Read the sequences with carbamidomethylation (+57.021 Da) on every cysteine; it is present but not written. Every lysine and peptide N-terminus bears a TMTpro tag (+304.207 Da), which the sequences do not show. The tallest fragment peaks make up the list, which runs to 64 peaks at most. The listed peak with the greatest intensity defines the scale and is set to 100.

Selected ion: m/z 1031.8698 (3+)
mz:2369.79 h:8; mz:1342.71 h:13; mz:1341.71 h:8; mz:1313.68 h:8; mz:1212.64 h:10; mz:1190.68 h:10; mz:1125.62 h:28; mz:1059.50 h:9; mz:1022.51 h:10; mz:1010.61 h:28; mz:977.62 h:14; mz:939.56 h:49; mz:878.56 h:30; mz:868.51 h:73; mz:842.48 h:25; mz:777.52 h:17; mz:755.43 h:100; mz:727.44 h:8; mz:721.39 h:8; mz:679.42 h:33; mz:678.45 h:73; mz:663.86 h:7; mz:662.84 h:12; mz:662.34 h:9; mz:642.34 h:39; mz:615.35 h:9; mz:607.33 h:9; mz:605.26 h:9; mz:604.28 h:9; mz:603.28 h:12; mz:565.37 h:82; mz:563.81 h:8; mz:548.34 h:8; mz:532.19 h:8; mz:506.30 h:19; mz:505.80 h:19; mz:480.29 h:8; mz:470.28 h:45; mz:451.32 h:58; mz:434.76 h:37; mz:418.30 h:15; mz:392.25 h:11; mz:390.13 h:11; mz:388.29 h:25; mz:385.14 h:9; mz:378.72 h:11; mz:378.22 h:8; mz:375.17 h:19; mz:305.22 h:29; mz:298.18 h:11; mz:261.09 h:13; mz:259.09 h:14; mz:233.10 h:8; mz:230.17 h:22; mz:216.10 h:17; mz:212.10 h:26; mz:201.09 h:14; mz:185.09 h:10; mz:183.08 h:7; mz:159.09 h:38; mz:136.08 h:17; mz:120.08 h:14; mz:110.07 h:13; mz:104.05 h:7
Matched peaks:
m/z 451.32: y1
m/z 565.37: y2
m/z 678.45: y3
m/z 777.52: y4
m/z 878.56: y5
m/z 977.62: y6
m/z 392.25: b1
m/z 642.34: b3
m/z 755.43: b4
m/z 868.51: b5
m/z 939.56: b6
m/z 1125.62: b8
m/z 1212.64: b9
m/z 1341.71: b10
m/z 548.34: y2-NH3
m/z 183.08: int EA-H2O
m/z 201.09: int EA
m/z 233.10: int EM-CO
m/z 259.09: int EE
m/z 261.09: int EM
m/z 390.13: int EME
m/z 104.05: Imm-M
m/z 136.08: Imm-Y
m/z 159.09: Imm-W
m/z 305.22: whole tag
m/z 1342.71: b10 isotope
Proposed peptides:
1. SSYLLAADSEAEMEEWVTVLNK | 99%
PTMs: only the fixed ones; Elemental formula: C125[13C]14H219N27[15N]4O45S; Theoretical neutral mass: 3092.5873 Da; Error: +0.1 ppm; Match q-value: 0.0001; From protein: Dedicator of cytokinesis protein 9 (Dock9, Q8BIK4); Location: 268-289; Protein's organism: Mus musculus; Neutral mass: 3092.588 Da; Stretches of unproven order: S2-Y3, A7-D8, A11-W16

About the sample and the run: The sample under study is from Mus musculus. The sample: material: medial prefrontal cortex. Proteolysis: trypsin. Tandem mass spectra were obtained on Orbitrap Fusion Lumos.